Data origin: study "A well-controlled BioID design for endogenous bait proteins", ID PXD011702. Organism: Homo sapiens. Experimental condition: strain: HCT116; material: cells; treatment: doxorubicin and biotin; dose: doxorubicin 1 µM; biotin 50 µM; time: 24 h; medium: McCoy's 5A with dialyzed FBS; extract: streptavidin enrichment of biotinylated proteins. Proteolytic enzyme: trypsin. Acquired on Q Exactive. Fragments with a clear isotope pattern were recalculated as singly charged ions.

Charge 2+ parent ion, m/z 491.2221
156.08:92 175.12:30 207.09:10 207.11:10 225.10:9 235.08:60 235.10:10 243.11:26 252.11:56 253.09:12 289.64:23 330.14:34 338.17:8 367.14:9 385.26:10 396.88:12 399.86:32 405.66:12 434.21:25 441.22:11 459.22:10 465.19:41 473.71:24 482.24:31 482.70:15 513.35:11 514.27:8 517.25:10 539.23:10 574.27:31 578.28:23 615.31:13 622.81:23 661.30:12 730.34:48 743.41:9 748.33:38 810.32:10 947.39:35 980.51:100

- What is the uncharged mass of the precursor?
  980.430 Da, found by subtracting 1.00728 from the m/z and multiplying the difference by 2.

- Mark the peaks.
  156.08 y_1 +H
243.11 y_2 +S
330.14 y_3 +S
514.27 y_5 +AI
615.31 y_6 +T
730.34 y_7 +D
434.21 y_8^2 +H
252.11 b_2 +NH
367.14 b_3 +D
539.23 b_5 +TA
225.10 y_2-H2O
235.08 b_2-NH3
253.09 int HD

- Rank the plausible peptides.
  NHDTAISSH
Reliability: near certain, 99%

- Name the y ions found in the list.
  y1, y2, y3, y5, y6, y7 and y8.